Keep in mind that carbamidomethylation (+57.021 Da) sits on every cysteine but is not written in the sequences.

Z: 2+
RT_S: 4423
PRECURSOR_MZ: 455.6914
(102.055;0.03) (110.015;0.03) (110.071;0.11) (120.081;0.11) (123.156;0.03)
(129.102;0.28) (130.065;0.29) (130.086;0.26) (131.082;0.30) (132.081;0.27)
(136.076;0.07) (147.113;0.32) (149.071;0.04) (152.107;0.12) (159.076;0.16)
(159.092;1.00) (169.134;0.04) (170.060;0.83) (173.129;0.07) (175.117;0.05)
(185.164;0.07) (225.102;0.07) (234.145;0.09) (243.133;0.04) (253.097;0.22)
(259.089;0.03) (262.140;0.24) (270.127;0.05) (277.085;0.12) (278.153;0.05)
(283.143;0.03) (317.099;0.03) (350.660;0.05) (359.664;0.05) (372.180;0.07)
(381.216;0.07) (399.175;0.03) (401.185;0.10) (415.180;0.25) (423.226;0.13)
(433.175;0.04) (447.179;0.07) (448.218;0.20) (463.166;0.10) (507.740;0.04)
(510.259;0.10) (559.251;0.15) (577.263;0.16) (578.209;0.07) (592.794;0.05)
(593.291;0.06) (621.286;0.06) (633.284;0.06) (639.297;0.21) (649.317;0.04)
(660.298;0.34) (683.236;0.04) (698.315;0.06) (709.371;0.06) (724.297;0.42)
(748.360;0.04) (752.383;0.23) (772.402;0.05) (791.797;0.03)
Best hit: WM(ox)EWDK (confident)
PTMs: oxidation on M2
Backbone bonds with an ion: 5 of 5
Protein match: Protein mono-ADP-ribosyltransferase PARP9 (PARP9, Q8IXQ6)
Species: Homo sapiens
Neutral mass: 909.368 Da
Marked peaks:
immonium W	159.09
y_5	724.30
y_5-CH4SO	660.30
y_1	147.11
y_1-H2O	129.10
y_1-NH3	130.09
y_2	262.14
y_3	448.22
y_4	577.26
y_4-H2O	559.25
b_3	463.17
parent-NH3²⁺	447.18
immonium E	102.06

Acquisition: Species of origin: Homo sapiens. Peptides were generated by digestion with trypsin. Dissociation method: HCD.